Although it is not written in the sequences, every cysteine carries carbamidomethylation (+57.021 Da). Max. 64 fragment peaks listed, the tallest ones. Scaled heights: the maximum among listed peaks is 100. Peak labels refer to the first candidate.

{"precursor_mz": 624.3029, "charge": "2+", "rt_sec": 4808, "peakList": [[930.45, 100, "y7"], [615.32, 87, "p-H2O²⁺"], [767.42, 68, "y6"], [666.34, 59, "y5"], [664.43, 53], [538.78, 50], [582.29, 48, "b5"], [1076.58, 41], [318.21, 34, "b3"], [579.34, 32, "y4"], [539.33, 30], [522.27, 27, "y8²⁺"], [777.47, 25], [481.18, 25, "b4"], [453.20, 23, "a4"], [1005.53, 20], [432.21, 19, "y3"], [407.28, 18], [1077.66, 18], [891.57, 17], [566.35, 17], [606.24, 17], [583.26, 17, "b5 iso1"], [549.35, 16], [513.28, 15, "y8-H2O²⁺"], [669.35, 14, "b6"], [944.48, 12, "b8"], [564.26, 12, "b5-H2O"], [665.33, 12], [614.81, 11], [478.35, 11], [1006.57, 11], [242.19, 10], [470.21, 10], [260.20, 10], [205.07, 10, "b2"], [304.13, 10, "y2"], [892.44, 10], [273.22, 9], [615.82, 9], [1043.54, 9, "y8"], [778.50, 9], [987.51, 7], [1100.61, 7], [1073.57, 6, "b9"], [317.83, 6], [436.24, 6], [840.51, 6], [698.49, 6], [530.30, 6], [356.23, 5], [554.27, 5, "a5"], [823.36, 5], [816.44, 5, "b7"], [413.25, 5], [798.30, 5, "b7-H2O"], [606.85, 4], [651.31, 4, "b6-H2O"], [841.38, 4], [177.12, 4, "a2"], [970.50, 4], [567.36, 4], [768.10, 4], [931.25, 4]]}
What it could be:
1. GFIYTSFQER | 99%
Molecular formula: C58H82N14O17
Calculated monoisotopic mass: 1246.5982 Da
Precursor error: -5.6 ppm
Neutral mass: 1246.591 Da
Residues the ladder does not order: G1-F2

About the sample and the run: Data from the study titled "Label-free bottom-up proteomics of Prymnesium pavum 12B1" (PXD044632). This sample is of Prymnesium parvum origin. Protease: trypsin. Mass spectrometer Orbitrap Fusion, fragmentation CID. Fragment m/z values are accurate only to about 0.5.